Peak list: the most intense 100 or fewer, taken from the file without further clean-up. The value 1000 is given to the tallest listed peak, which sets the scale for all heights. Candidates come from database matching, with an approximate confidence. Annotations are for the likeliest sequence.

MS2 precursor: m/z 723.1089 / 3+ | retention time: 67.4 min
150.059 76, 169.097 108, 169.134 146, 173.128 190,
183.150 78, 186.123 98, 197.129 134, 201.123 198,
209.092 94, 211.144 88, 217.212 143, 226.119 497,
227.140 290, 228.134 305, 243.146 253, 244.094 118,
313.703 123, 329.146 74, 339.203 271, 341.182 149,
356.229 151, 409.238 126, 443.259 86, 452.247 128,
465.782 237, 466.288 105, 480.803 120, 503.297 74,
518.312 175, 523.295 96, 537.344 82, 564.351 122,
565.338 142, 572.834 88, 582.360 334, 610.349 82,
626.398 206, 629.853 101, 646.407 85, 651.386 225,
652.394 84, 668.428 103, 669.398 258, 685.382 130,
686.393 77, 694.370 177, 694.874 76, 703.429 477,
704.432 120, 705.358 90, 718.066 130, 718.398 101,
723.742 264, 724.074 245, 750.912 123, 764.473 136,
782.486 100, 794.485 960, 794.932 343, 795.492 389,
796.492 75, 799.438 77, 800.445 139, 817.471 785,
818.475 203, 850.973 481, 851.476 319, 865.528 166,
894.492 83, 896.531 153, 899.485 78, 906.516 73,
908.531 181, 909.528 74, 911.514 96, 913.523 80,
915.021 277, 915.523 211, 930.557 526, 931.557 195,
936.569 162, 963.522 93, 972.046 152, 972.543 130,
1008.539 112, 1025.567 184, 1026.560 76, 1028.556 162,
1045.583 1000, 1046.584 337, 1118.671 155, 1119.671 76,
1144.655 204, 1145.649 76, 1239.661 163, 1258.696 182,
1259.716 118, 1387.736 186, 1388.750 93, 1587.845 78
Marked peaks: 228.134 [a3]; 313.703 [y6 2+]; 503.297 [b11 2+]; 582.360 [a7]; 610.349 [b7]; 626.398 [y6]; 794.485 [y8]; 795.492 [y8 M+1]; 796.492 [y8 M+2]; 865.528 [y9]; 908.531 [b10]; 909.528 [b10 M+1]; 936.569 [y10]; 1118.671 [b12]; 1119.671 [b12 M+1]
Likeliest peptide: SAPVLAARAAPLLAAPAPIVAAR
Estimated confidence: fairly confident
Other contenders: none
Mass error: +2.2 ppm; Intensity explained: 18%; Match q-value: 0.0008; Source protein: Larval cuticle protein A2B (HERILL_LOCUS6310, A0A7R8YT67)

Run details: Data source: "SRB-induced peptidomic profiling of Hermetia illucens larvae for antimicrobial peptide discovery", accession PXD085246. Organism of origin: Hermetia illucens. Conditions of this sample: material: whole larvae; time: fifth-instar larvae, 24 h after challenge; treatment: untreated control; extract: 8 M urea lysate, ultrafiltration filtrate (peptides). A protease was not used on the sample before the peptides were measured. Instrument: Q Exactive HF-X (fragmentation by HCD).